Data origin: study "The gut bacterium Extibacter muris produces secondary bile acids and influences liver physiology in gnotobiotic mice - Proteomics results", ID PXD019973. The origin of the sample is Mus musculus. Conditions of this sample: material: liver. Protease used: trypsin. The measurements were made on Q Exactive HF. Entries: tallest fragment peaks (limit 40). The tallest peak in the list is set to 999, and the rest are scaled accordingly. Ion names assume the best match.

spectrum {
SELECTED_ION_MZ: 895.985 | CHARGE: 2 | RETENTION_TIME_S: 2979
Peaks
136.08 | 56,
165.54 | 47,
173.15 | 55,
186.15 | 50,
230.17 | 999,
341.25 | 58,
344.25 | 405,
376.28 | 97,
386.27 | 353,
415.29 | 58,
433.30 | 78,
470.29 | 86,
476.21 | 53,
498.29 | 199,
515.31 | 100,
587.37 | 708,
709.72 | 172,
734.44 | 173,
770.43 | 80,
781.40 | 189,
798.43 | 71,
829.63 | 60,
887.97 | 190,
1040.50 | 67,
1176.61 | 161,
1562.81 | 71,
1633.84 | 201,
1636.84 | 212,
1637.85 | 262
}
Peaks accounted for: 376.28 is y1; 433.30 is y2; 587.37 is y4; 734.44 is y5; 386.27 is b1; 515.31 is b2; 798.43 is b5; 415.29 is y2-H2O; 498.29 is b2-NH3; 781.40 is b5-NH3; 1040.50 is b7-NH3; 770.43 is a5; 230.17 is intact tag
Top hit: [TMT6plex]-REPGEVC[Carbamidomethyl]FPGGK[TMT6plex]
Chance of being right: 99%
Runners-up: none
Mods: a TMT 6/10/11-plex tag on the N-terminus, carbamidomethylation on C7 and a TMT 6/10/11-plex tag on K12
Formula: C73[13C]8H129N19[15N]2O22S
Intensity explained: 60%
Bond coverage: 7 of 11
Source protein: Peroxisomal coenzyme A diphosphatase NUDT7 (Nudt7, Q99P30)
Protein positions: 66-77
Species: Mus musculus
Precursor neutral mass: 1789.955 Da